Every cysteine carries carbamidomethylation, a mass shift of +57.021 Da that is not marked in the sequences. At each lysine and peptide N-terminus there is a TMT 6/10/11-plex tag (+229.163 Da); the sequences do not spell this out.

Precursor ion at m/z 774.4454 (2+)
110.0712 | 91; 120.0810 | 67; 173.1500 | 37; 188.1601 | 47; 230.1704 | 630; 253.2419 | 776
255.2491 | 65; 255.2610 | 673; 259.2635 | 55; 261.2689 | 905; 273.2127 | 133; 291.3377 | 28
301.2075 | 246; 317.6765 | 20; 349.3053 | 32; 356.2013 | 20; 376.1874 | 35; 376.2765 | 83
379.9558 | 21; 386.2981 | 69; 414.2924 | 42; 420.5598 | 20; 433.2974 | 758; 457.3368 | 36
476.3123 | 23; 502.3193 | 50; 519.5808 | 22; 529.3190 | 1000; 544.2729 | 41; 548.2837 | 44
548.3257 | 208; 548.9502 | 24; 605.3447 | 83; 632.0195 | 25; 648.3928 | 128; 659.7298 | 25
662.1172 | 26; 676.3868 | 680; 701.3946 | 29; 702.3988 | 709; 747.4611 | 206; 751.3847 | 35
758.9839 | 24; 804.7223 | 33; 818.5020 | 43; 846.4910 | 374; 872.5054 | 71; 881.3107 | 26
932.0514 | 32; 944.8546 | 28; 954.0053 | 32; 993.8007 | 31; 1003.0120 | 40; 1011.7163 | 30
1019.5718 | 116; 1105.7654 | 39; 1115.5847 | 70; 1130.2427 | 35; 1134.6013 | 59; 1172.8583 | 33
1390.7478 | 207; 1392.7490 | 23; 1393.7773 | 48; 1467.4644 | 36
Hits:
1) ALDFVAPGN[Deamidated]GK (99%)
Formula: C65[13C]8H116N14[15N]2O20; Theoretical neutral mass: 1546.8761 Da; Mass error: +0.1 ppm; Bonds covered: 9 of 10
Ions assigned: 120.08 -> Imm-F; 230.17 -> cleaved tag; 273.21 -> a1; 301.21 -> b1; 376.19 -> int. LDF; 376.28 -> y1; 386.30 -> a2; 414.29 -> b2; 433.30 -> y2; 529.32 -> b3; 548.33 -> y3; 605.34 -> y4; 648.39 -> a4; 676.39 -> b4; 702.40 -> y5; 818.50 -> a6; 846.49 -> b6; 872.51 -> y7; 1019.57 -> y8; 1115.58 -> b9; 1134.60 -> y9

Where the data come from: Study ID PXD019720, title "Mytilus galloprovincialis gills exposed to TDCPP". In terms of species, the sample is from Mytilus galloprovincialis. Experimental condition: run type: fraction series; material: gills; mixed conditions: control, solvent control (acetone) and TDCPP 10 µg/L at 7 and 28 days; extract: high pH reversed-phase peptide fraction; fraction: fraction 4. Protein digestion was performed with trypsin. The instrument in this experiment was LTQ Orbitrap Elite.